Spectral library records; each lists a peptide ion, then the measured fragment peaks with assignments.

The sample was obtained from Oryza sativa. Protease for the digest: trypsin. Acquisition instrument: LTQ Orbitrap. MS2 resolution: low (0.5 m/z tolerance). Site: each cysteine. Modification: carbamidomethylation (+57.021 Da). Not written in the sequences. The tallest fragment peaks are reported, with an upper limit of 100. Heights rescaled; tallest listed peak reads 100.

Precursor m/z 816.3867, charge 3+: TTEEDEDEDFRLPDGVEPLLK
314.25 = 2
389.35 = 2
443.22 = 2
461.27 = 3 (b4)
470.47 = 4 (y4)
484.34 = 9 (y9^2)
484.97 = 4
488.35 = 2
540.96 = 6 (y10^2)
558.27 = 3 (b5-H2O)
576.17 = 4 (b5)
592.01 = 2
599.36 = 3 (y5)
601.39 = 2
619.18 = 18 (y11^2)
620.38 = 2
663.30 = 2
666.32 = 2
672.30 = 2
675.37 = 8 (b11-H2O^2)
676.42 = 2
684.46 = 20 (b11^2)
685.56 = 2
687.29 = 2 (b6-H2O)
692.61 = 46 (y12^2)
693.57 = 6
723.10 = 8
726.97 = 5
732.05 = 9 (b12-H2O^2)
741.06 = 24 (b12^2 or y13-H2O^2)
743.42 = 10
744.51 = 3
749.33 = 9 (y19^3)
750.22 = 12 (y13^2)
752.12 = 4
755.48 = 9 (y7)
756.53 = 4 (y7 13C)
776.88 = 2
783.02 = 4
784.34 = 3
790.19 = 6
795.97 = 60
796.65 = 11
797.71 = 3
798.64 = 9
802.46 = 2
804.74 = 20
805.87 = 2
806.84 = 2
838.03 = 3
843.61 = 2
863.30 = 2
870.46 = 4 (y8)
872.12 = 28 (y15^2)
873.32 = 3
887.36 = 3
888.50 = 4
913.47 = 2
925.20 = 4
927.89 = 7
931.29 = 3 (b8-H2O)
936.77 = 20 (y16^2)
937.64 = 2
949.39 = 4 (b8)
967.49 = 34 (y9)
968.67 = 11 (y9 13C)
989.38 = 4 (b17^2)
990.33 = 3
993.96 = 21 (y17^2)
994.65 = 30
1029.40 = 2
1046.38 = 4 (b9-H2O)
1049.51 = 4
1050.29 = 7
1058.78 = 48 (y18^2)
1059.62 = 5
1064.25 = 7 (b9)
1065.53 = 2
1080.47 = 3
1081.58 = 2
1105.40 = 2
1114.30 = 22 (y19-H2O^2)
1115.11 = 4
1122.71 = 3
1123.33 = 100 (y19^2)
1124.19 = 15
1142.32 = 2
1147.53 = 2
1148.48 = 2
1151.18 = 3 (b20^2)
1181.76 = 3
1182.61 = 5
1190.66 = 3
1193.35 = 2
1211.03 = 2
1211.82 = 2
1260.51 = 2
1368.63 = 2
1480.55 = 6 (b12)
1481.58 = 3 (b12 13C)
How sure: secure

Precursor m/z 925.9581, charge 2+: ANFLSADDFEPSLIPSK
295.17 = 2
313.15 = 2
331.29 = 57 (y3)
332.20 = 5
333.28 = 2
426.23 = 2 (y4-H2O)
444.23 = 17 (y4)
445.45 = 2
533.13 = 2
560.19 = 2
569.08 = 2
586.09 = 2
587.39 = 2
604.16 = 2
632.58 = 2
701.15 = 2
719.12 = 3 (b7)
741.36 = 34 (y7)
742.43 = 7 (y7 13C)
779.42 = 2
781.12 = 2
799.27 = 2
810.03 = 3
811.09 = 2
816.36 = 2 (b8-H2O)
818.46 = 4
825.06 = 2
833.50 = 7 (y15^2)
834.43 = 6
838.32 = 1
843.83 = 2
849.86 = 28
850.91 = 3
851.70 = 2
852.61 = 4
859.47 = 3
866.09 = 3
869.77 = 3
870.55 = 11 (y8)
871.61 = 2 (y8 13C)
873.71 = 5
891.18 = 2
907.74 = 7
908.55 = 10
909.47 = 2
910.51 = 3
914.48 = 4
963.75 = 3
964.58 = 3
977.09 = 2
980.40 = 2
981.34 = 6 (b9)
1016.69 = 2
1017.42 = 6 (y9)
1018.50 = 6
1074.15 = 2
1075.34 = 6
1092.38 = 8 (b10-H2O)
1093.27 = 12 (b10-NH3)
1094.11 = 2 (b10-NH3 13C)
1105.10 = 2
1106.98 = 2
1110.17 = 21 (b10)
1111.31 = 8 (b10 13C)
1119.77 = 2
1131.39 = 1
1132.48 = 6 (y10)
1140.59 = 4
1164.98 = 2
1165.67 = 3
1189.46 = 2 (b11-H2O)
1247.52 = 12 (y11)
1248.41 = 3 (y11 13C)
1258.04 = 2
1274.03 = 5
1318.40 = 10 (y12)
1319.65 = 5
1335.21 = 2
1371.19 = 2
1379.40 = 3
1389.04 = 5
1390.28 = 4
1404.80 = 2
1405.53 = 26 (y13)
1406.57 = 9 (y13 13C)
1407.31 = 21 (b13)
1408.38 = 5 (b13 13C)
1467.54 = 2
1480.19 = 3
1485.28 = 6
1502.27 = 21
1503.37 = 20
1504.33 = 3
1518.41 = 3
1520.07 = 100
1520.70 = 61 (b14)
1521.38 = 61
1579.05 = 2
1704.59 = 5 (b16)
1705.72 = 2 (b16 13C)
How sure: secure

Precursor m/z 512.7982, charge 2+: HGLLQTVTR
174.97 = 3
195.15 = 15 (b2)
203.00 = 3
234.28 = 2
251.22 = 2
259.17 = 2 (y2-NH3)
262.19 = 2
276.33 = 4
290.25 = 19 (b3-H2O)
308.28 = 13 (b3)
331.46 = 2
348.16 = 5
362.70 = 4
375.37 = 3
376.29 = 2
380.18 = 4
390.18 = 3
391.19 = 3
392.13 = 3
393.32 = 2
398.28 = 3
399.46 = 3
406.24 = 2
411.19 = 8
412.09 = 3
414.41 = 2
421.24 = 8 (b4)
453.35 = 2
455.66 = 4
457.87 = 3
476.28 = 15 (y4)
478.48 = 3
481.22 = 5
481.93 = 4
485.89 = 4
486.83 = 3
488.89 = 2
490.21 = 5
490.95 = 4
492.22 = 4
494.58 = 15
495.44 = 8
500.31 = 3
501.02 = 2
503.78 = 100 (precursor-H2O^2)
529.66 = 3
547.51 = 2
549.26 = 5 (b5)
550.20 = 2 (b5 13C)
555.36 = 2
556.36 = 3
557.55 = 5
558.47 = 7
559.15 = 3
567.39 = 4
583.43 = 2
586.51 = 5
604.32 = 20 (y5)
624.05 = 2
625.92 = 2
627.10 = 3
628.31 = 2
630.47 = 4
632.65 = 2
635.42 = 5
637.38 = 2
642.79 = 3
645.48 = 2
646.99 = 2
653.52 = 3
654.91 = 3
660.05 = 2
668.55 = 4
677.36 = 3
682.24 = 16
683.11 = 3
712.38 = 3
717.51 = 39 (y6)
718.51 = 3 (y6 13C)
731.62 = 4
749.54 = 4
763.32 = 7
765.39 = 4
773.50 = 2
780.63 = 2
781.53 = 2
783.53 = 3
795.67 = 2
798.26 = 2
809.31 = 2
811.34 = 11
816.60 = 2
821.22 = 12
822.31 = 3
830.52 = 38 (y7)
831.70 = 4 (y7 13C)
850.48 = 2 (b8)
868.45 = 2
887.55 = 58 (y8)
888.61 = 7 (y8 13C)
How sure: secure

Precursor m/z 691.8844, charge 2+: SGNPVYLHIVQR
252.26 = 1
259.05 = 1
286.08 = 1
303.33 = 5
304.13 = 1
313.30 = 1
327.08 = 2
339.20 = 3 (b4-NH3)
340.20 = 1
356.17 = 1
360.30 = 3
402.37 = 20 (y3)
403.54 = 2 (y3 13C)
410.15 = 3
414.14 = 1
420.19 = 2
427.22 = 2
437.02 = 1
438.19 = 19 (b5-NH3)
439.12 = 2 (b5-NH3 13C)
455.10 = 5 (b5)
464.88 = 7 (y7^2)
473.04 = 2
494.53 = 1
514.53 = 4
515.36 = 20 (y4)
516.35 = 3 (y4 13C)
545.26 = 1
554.11 = 7
562.78 = 100 (y9^2)
563.48 = 29
564.66 = 1
573.36 = 1
576.98 = 8
582.88 = 3
599.31 = 2
601.13 = 15 (b6-NH3)
602.26 = 3 (b6-NH3 13C)
610.04 = 4
611.31 = 5
612.09 = 2
618.22 = 9 (b6)
619.81 = 18 (y10^2)
620.54 = 3
621.92 = 1
627.34 = 1
633.54 = 1
638.61 = 1
648.58 = 3
652.36 = 68 (y5)
653.61 = 20
654.54 = 2
656.01 = 3
656.61 = 2
669.17 = 2
673.46 = 3
674.60 = 7
675.52 = 1
682.20 = 17
683.22 = 19
703.39 = 2
713.26 = 3 (b7-H2O)
714.35 = 11 (b7-NH3)
715.40 = 1 (b7-NH3 13C)
723.36 = 2
731.34 = 6 (b7)
756.28 = 2
765.43 = 47 (y6)
766.52 = 7 (y6 13C)
822.88 = 1
840.42 = 1
850.39 = 2
851.35 = 2
867.79 = 2
868.39 = 13 (b8)
869.40 = 1 (b8 13C)
887.57 = 1
888.52 = 1
928.45 = 71 (y7)
929.57 = 14 (y7 13C)
938.49 = 2
950.32 = 2
964.68 = 1
981.28 = 23
982.25 = 5
1027.53 = 10 (y8)
1028.67 = 1 (y8 13C)
1037.57 = 1
1080.56 = 11 (b10)
1081.51 = 2 (b10 13C)
1123.94 = 3
1124.62 = 15 (y9)
1125.64 = 6 (y9 13C)
1208.44 = 7
1209.35 = 2
How sure: secure